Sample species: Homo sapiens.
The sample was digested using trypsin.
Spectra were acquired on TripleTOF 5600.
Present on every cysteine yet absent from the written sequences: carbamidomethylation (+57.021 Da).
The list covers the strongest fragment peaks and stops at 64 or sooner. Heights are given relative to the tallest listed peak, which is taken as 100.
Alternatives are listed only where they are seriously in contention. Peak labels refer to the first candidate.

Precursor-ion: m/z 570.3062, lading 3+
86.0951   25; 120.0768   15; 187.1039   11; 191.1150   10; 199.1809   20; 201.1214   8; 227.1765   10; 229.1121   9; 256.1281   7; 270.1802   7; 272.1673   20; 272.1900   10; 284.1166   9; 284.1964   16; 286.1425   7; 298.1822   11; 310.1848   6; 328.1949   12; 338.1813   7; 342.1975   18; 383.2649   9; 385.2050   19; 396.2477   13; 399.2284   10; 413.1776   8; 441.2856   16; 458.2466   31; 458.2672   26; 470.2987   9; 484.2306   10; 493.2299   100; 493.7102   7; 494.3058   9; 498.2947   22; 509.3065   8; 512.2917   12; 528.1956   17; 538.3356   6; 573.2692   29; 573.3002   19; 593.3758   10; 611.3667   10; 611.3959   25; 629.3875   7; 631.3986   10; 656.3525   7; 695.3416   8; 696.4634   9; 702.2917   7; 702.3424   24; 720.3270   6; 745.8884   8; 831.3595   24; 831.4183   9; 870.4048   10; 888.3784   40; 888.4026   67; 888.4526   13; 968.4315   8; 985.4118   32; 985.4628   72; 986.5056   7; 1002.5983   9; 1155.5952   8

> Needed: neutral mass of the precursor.
Result 1707.897 Da; calc: (m/z − 1.00728) × 3.

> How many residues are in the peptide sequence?
The peptide has 15 residues.

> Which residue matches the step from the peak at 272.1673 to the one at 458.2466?
The step is 186.0793; tryptophan (W) has residue mass 186.0793 and matches it.

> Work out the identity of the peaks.
y2: 272.1673
y3: 458.2466
y4: 573.2692
y6: 831.3595
y7: 888.3784
y8: 985.4118
y8++: 493.2299
b2: 227.1765
b3: 342.1975
b6: 611.3667
b6-H2O: 593.3758
a2: 199.1809
int. VIG: 270.1802
int. IGL: 284.1964
int. DVIG: 385.2050
imm L/I: 86.0951

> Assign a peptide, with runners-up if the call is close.
ILDVIGLPGEEDWPR
Probability: 99%
Other possibilities: n/a

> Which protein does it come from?
Cyclin-dependent kinase 6 (CDK6, Q00534), residues 231 to 245.